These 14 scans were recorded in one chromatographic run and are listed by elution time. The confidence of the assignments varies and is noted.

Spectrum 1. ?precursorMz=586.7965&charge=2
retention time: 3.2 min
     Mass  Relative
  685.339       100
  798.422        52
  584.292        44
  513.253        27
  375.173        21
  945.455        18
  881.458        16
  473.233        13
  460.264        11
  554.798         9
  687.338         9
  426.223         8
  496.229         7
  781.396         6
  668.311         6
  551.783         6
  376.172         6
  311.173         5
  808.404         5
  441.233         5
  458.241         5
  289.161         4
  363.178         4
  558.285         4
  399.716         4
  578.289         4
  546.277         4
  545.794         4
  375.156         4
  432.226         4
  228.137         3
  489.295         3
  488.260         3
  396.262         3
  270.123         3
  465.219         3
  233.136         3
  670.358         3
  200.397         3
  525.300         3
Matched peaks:
289.161,y2
426.223,y3
513.253,y4
584.292,y5
685.339,y6
798.422,y7
399.716,y7^2
945.455,y8
473.233,y8^2
228.137,b3
375.173,b4
488.260,b5
496.229,y4-NH3
668.311,y6-NH3
781.396,y7-NH3
881.458,y8-CH4SO
441.233,y8-CH4SO^2
311.173,b4-CH4SO
525.300,b6-CH4SO
460.264,a5
554.798,precursor-CH4SO^2
578.289,precursor-NH3^2
Best hit: AGVM(+15.99)ITASHNR
Confidence: very high, 99%

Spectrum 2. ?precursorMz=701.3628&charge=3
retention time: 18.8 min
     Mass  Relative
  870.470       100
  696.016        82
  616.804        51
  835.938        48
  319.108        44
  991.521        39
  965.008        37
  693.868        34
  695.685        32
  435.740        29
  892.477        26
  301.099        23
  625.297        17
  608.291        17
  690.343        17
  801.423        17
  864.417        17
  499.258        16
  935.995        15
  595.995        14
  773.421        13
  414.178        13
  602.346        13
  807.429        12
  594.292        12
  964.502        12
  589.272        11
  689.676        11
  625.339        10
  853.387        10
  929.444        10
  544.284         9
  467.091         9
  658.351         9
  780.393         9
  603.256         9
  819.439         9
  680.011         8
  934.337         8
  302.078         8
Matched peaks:
602.346,y5
773.421,y8
870.470,y9
435.740,y9^2
625.339,y11^2
693.868,y12^2
807.429,y14^2
835.938,y15^2
892.477,y16^2
935.995,y17^2
964.502,y18^2
319.108,b3
603.256,b6
853.387,b8
616.804,b10^2
864.417,b16^2
301.099,b3-H2O
414.178,b4-H2O
608.291,b10-NH3^2
695.685,precursor-NH3^3
Best hit: C(+71.04)GSLGNIHHK(+114.04)PGGGQVEVK
Confidence: high, 90%

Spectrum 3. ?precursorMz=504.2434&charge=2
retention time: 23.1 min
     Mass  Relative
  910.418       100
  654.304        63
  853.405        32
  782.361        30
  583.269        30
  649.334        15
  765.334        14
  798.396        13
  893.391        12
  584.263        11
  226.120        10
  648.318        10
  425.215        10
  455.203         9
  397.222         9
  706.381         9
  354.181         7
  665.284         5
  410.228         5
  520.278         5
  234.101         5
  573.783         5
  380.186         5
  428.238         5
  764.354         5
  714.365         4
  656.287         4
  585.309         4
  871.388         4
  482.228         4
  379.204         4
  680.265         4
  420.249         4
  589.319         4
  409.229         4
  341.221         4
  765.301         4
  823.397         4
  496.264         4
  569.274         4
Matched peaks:
583.269,y4
654.304,y5
782.361,y6
853.405,y7
910.418,y8
226.120,b3
354.181,b4
425.215,b5
764.354,y6-H2O
765.334,y6-NH3
893.391,y8-NH3
397.222,a5
Best hit: PGAQAC(+71.04)FSR
Confidence: very high, 99%

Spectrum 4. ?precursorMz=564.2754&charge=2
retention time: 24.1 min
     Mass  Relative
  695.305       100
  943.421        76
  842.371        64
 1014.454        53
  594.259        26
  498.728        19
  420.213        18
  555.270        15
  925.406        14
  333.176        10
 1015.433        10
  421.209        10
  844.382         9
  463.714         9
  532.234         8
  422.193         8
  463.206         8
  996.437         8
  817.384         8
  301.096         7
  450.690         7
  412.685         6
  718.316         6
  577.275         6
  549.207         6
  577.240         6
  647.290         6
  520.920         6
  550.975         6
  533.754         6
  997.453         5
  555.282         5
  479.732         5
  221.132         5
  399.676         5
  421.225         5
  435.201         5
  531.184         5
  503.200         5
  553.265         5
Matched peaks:
333.176,y3
420.213,y4
594.259,y5
695.305,y6
842.371,y7
943.421,y8
1014.454,y9
412.685,y7-H2O^2
925.406,y8-H2O
463.206,y8-H2O^2
996.437,y9-H2O
498.728,y9-H2O^2
555.270,precursor-H2O^2
421.209,internal ATFT
Best hit: IATFTC(+71.04)SGEK
Confidence: very high, 99%

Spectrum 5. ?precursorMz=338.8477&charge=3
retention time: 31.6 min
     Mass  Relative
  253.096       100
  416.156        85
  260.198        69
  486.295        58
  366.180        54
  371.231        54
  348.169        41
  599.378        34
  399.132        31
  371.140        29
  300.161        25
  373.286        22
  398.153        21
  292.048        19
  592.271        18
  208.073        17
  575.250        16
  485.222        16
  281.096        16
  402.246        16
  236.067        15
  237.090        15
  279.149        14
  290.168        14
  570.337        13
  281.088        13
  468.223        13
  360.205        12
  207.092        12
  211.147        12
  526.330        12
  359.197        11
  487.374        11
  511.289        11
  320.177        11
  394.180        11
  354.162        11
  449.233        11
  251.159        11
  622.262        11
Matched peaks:
260.198,y2
486.295,y4
599.378,y5
416.156,b3
371.231,y3-H2O
360.205,y6-NH3^2
398.153,b3-H2O
366.180,internal DHL
Best hit: YDHLPELK
Confidence: low, 45%

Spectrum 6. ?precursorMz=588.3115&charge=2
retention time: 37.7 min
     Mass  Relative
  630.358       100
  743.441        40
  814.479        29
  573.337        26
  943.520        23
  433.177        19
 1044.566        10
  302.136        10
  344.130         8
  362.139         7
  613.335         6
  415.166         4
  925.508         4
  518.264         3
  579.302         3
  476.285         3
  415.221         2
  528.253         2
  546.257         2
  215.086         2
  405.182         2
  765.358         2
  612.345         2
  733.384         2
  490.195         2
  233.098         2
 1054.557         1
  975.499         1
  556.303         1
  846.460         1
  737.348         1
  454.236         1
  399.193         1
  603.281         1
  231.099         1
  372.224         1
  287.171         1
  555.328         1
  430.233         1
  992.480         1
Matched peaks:
476.285,y4
573.337,y5
287.171,y5^2
630.358,y6
743.441,y7
372.224,y7^2
814.479,y8
943.520,y9
1044.566,y10
233.098,b2
362.139,b3
433.177,b4
546.257,b5
603.281,b6
555.328,y5-H2O
556.303,y5-NH3
612.345,y6-H2O
613.335,y6-NH3
925.508,y9-H2O
215.086,b2-H2O
344.130,b3-H2O
415.166,b4-H2O
528.253,b5-H2O
405.182,a4
518.264,a5
579.302,precursor-H2O^2
231.099,internal TE
302.136,internal TEA
415.221,internal TEAI
Best hit: MTEAIGPSTIR
Confidence: very high, 99%

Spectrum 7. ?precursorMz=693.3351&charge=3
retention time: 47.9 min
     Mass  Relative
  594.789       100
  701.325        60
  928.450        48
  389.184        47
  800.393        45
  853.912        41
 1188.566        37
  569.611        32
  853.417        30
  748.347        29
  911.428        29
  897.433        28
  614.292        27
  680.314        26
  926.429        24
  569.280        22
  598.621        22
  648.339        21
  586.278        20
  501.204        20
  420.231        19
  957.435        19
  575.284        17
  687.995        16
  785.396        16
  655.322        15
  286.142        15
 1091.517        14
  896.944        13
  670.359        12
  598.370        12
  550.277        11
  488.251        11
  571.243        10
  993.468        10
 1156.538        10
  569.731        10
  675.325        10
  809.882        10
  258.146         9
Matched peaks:
420.231,y3
648.339,y5
785.396,y6
957.435,y8
1156.538,y10
614.292,y11^2
748.347,y13^2
853.417,y15^2
896.944,y16^2
286.142,b3
993.468,b10
258.146,a3
550.277,internal PLHMA
853.912,y15^2 isotope
Best hit: N(+0.98)GLSPLHMAAQGDHVEC(+71.04)VK
Confidence: high, 90%

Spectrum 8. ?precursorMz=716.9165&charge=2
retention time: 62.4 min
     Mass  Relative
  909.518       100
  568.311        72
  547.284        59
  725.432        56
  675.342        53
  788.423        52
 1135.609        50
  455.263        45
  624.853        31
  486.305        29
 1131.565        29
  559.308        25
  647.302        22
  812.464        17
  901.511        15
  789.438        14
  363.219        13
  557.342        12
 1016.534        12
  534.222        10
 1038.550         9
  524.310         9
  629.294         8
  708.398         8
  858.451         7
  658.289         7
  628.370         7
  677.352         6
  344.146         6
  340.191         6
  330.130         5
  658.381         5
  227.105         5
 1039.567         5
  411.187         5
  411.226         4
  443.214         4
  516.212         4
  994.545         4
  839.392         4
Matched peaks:
486.305,y4
557.342,y5
725.432,y7
363.219,y7^2
812.464,y8
909.518,y9
455.263,y9^2
1135.609,y11
568.311,y11^2
624.853,y12^2
524.310,b5
708.398,b7
559.308,y11-H2O^2
227.105,internal PE
411.187,internal PEPS
411.226,internal ALPE
Best hit: LALPEPSPAAPTLR
Confidence: very high, 99%

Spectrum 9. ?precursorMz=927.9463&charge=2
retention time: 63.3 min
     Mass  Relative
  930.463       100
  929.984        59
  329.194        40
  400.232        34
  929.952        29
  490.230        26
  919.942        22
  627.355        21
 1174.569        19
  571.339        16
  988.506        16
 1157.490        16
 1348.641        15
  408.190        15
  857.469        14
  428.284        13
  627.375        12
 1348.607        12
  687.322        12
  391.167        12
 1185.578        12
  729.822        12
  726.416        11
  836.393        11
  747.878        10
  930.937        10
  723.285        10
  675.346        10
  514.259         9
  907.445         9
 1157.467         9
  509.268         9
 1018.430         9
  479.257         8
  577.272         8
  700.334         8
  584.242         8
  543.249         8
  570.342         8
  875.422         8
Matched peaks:
329.194,y3
400.232,y4
570.342,y6
627.355,y7
726.416,y8
857.469,y9
988.506,y10
1174.569,y12
1348.641,y14
408.190,b3
391.167,b3-NH3
490.230,b4-NH3
577.272,b5-NH3
Best hit: R(+0.98)SYVSSGEMMVGGLAPGR
Confidence: high, 90%

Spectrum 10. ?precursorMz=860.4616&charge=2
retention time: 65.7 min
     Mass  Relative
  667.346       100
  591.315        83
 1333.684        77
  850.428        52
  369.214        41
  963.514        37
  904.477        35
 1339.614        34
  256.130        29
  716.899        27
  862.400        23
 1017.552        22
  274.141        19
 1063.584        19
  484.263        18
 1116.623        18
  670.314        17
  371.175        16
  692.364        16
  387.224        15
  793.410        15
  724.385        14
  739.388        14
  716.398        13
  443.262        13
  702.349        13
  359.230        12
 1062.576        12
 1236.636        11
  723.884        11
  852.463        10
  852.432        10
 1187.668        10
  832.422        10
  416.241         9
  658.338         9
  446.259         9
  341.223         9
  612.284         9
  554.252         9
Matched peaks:
591.315,y5
692.364,y6
793.410,y7
850.428,y8
963.514,y9
1062.576,y10
1236.636,y11
1333.684,y12
667.346,y12^2
723.884,y13^2
274.141,b3
387.224,b4
832.422,y8-H2O
658.338,y12-H2O^2
256.130,b3-H2O
369.214,b4-H2O
739.388,b7-H2O
852.463,b8-H2O
359.230,a4
371.175,internal PC(+71.04)V
484.263,internal LPC(+71.04)V
724.385,y13^2 isotope
Best hit: TATLPC(+71.04)VLGTTPPSYK
Confidence: very high, 99%

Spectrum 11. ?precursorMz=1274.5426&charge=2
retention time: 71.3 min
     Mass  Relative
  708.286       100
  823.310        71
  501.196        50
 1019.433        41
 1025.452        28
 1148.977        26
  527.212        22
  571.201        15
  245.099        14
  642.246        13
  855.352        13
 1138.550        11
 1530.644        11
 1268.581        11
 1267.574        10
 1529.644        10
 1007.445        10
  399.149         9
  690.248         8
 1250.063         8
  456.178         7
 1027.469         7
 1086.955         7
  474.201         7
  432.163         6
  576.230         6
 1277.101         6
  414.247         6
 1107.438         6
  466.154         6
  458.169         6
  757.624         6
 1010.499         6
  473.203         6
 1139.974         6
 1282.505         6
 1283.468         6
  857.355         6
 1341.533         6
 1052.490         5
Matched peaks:
708.286,y6
823.310,y7
1019.433,y9
501.196,b5
855.352,b8
1025.452,b10
1138.550,b11
1267.574,b12
1529.644,b14
1007.445,b10-H2O
473.203,a5
527.212,internal PDNEA
1268.581,b12 isotope
1530.644,b14 isotope
Best hit: NEEGAPQEGILEDM(+15.99)PVDPDNEAY
Confidence: high, 90%

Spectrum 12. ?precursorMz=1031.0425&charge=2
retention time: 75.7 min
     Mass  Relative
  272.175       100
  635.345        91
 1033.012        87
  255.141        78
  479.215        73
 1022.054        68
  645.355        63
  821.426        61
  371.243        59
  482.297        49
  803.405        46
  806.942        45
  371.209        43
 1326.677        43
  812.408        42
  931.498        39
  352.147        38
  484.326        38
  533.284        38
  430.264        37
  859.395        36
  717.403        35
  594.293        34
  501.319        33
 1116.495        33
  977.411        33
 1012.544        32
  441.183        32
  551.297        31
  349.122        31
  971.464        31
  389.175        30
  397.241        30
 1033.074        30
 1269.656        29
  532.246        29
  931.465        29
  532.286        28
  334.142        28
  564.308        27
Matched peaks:
272.175,y2
371.243,y3
484.326,y4
1012.544,y8
1269.656,y10
635.345,y10^2
1326.677,y11
931.465,y16^2
255.141,y2-NH3
532.286,b5-H2O
645.355,b6-H2O
Best hit: VVYSTLAGEQYHEVLVPR at M+1
Confidence: low, 55%

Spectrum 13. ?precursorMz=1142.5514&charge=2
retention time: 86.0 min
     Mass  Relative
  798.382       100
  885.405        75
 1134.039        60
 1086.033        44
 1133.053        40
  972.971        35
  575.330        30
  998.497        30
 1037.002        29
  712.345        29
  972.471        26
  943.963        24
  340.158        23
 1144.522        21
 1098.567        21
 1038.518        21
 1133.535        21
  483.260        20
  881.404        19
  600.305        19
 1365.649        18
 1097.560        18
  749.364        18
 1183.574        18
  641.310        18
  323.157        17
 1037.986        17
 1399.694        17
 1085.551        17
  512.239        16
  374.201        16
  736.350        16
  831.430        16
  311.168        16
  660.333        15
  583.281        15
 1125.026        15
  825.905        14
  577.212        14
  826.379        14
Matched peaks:
798.382,y6
885.405,y7
998.497,y8
1097.560,y9
943.963,y16^2
972.471,y17^2
340.158,b3
641.310,b6
712.345,b7
1133.053,precursor-H2O^2
1133.535,precursor-NH3^2
972.971,y17^2 isotope
1098.567,y9 isotope
1134.039,precursor-NH3^2 isotope
Best hit: NPQGPFATC(+71.04)QAVLSPSEYFR at M+1
Confidence: high, 90%

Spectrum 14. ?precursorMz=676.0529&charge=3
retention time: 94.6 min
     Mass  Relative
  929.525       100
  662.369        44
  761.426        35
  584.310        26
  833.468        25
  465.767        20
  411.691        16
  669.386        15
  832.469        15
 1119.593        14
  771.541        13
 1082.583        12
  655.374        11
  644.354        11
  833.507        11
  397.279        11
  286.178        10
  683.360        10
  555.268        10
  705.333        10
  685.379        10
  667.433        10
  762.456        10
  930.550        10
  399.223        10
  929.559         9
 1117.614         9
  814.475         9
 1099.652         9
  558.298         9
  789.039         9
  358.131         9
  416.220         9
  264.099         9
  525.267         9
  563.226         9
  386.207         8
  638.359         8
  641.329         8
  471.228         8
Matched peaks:
662.369,y5
761.426,y6
832.469,y7
929.525,y8
1117.614,y10
638.359,y18^3
683.360,b7
558.298,y4-NH3
644.354,y5-H2O
814.475,y7-H2O
655.374,a7
399.223,internal N(+0.98)GIL
Best hit: LVIGQN(+0.98)GILSTPAVSC(+71.04)IIR
Confidence: high, 85%

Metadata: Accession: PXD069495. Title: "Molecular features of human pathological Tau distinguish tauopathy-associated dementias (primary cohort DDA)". The sample was taken from Homo sapiens. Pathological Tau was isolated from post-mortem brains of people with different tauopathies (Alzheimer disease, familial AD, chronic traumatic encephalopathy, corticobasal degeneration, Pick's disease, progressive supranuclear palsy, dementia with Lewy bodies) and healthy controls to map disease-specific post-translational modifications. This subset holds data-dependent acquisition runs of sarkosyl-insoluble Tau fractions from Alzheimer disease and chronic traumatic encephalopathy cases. Sample details: material: cerebral cortex; clinical group: Alzheimer disease; extract: sarkosyl-insoluble fraction. Protein cleavage by trypsin. Instrument = timsTOF Pro.